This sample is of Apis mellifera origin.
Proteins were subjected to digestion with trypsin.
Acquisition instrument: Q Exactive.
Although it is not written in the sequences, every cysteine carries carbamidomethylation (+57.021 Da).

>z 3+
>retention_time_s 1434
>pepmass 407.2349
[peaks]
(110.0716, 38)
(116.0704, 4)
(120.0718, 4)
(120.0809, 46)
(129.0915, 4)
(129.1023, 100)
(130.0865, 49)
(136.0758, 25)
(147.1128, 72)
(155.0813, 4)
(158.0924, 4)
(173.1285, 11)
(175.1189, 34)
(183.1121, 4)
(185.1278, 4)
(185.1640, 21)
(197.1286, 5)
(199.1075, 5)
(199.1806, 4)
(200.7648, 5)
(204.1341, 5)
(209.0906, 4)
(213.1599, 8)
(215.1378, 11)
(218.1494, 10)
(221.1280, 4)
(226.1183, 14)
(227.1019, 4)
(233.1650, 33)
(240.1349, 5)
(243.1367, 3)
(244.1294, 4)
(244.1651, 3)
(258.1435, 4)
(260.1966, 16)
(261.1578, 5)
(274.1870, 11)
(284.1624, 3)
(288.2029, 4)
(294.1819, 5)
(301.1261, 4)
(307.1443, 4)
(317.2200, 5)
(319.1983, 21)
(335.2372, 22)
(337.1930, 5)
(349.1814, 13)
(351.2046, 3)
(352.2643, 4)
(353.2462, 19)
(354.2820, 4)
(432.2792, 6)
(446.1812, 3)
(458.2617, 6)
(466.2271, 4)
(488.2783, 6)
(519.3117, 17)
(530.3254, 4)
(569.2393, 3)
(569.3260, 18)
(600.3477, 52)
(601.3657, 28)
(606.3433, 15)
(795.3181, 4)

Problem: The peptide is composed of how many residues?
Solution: Its length is 11 residues.

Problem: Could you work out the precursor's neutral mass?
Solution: 1218.683 Da, which is the difference m/z − 1.00728 multiplied by 3.

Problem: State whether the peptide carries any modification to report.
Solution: No, there is none to report.

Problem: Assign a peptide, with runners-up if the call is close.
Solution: KDKELSSLTAK
Confidence: almost certain
Lower-ranked matches: none

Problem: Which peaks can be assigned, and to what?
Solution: 129.1023 is y1-H2O | 130.0865 is y1-NH3 | 147.1128 is y1 | 218.1494 is y2 | 226.1183 is b2-H2O | 227.1019 is b2-NH3 | 244.1294 is b2 | 319.1983 is y3 | 432.2792 is y4 | 458.2617 is internal-KELS | 519.3117 is y5 | 606.3433 is y6

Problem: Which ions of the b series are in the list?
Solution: b2.

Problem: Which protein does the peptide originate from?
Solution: Myosin heavy chain, muscle isoform X13 (LOC409843, A0A7M7IMM0), residues 1087 to 1097.